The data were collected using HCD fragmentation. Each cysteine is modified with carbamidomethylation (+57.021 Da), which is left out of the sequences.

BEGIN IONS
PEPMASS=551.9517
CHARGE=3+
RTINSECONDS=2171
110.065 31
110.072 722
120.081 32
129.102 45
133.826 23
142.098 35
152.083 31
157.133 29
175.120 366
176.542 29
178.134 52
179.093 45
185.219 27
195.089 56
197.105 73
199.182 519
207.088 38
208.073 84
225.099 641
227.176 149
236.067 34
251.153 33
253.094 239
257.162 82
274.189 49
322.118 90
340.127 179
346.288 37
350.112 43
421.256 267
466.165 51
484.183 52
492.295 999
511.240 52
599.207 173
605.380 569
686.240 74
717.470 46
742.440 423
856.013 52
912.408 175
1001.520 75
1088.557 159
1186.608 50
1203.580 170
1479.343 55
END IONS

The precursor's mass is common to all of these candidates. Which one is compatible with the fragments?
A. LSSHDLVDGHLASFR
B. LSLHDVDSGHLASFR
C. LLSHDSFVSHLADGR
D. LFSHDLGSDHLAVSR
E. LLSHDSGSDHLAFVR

Pick E, LLSHDSGSDHLAFVR. The b and y ions that match come to 2 for A, 3 for B, 5 for C, 1 for D and 11 for E.

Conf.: very strong
Explained peaks:
ion	m/z
y_4	492.295
imm(H)	110.072
int(SH)	225.099
y_5	605.380
a_2	199.182
y_6	742.440
y_1	175.120
y_3	421.256
int(HD)	253.094
int(SHD)	340.127
b_9	912.408
y_11	1203.580
y_10	1088.557
b_2	227.176
int(SHD-H2O)	322.118
y_2-NH3	257.162
y_9	1001.520
int(SH-CO)	197.105
y_2	274.189
int(SH-H2O)	207.088
int(HL)	251.153
imm(F)	120.081